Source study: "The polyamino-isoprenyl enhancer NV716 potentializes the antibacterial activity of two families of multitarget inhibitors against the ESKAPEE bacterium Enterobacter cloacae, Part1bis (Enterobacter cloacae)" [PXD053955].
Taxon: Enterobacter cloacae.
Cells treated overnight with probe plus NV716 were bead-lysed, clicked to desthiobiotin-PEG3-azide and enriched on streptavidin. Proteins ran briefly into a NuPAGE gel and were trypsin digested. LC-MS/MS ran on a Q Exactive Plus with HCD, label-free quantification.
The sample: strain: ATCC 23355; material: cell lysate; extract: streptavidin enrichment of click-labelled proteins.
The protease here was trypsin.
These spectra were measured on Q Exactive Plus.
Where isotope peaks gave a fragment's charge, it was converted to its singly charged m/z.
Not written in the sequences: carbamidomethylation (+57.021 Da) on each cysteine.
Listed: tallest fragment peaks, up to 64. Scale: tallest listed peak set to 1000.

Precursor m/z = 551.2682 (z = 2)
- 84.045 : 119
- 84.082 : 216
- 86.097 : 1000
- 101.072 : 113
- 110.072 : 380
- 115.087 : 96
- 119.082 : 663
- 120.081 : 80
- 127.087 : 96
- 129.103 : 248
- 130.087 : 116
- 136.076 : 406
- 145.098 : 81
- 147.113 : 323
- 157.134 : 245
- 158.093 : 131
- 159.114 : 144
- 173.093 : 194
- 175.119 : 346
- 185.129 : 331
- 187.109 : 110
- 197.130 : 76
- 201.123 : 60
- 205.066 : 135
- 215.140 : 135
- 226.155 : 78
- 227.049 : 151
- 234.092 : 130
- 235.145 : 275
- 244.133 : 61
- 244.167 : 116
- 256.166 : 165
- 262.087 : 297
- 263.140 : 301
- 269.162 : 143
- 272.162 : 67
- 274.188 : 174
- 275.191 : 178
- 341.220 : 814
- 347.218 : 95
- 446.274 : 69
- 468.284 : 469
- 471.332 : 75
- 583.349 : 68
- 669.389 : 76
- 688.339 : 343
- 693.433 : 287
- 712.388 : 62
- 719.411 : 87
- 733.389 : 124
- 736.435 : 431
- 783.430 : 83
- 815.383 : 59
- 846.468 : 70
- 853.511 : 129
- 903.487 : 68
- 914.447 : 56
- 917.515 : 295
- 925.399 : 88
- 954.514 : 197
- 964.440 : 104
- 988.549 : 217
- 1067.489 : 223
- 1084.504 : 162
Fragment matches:
147.11  y1
244.17  y2
341.22  y3
583.35  y5
712.39  y6
783.43  y7
205.07  b2
129.10  y1-H2O
130.09  y1-NH3
226.16  y2-H2O
84.05  imm E-H2O
84.08  imm K-NH3
86.10  imm L/I
Rank 1: M(ox)GNAEIEPPK
Reliability: secure
Competing matches: nothing close
Modified residues: oxidation on M1
Error: +4.2 ppm
Backbone bonds with an ion: 7 of 9
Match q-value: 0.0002
Neutral mass: 1100.522 Da
Stretches of unproven order: M1-G2, I6-E7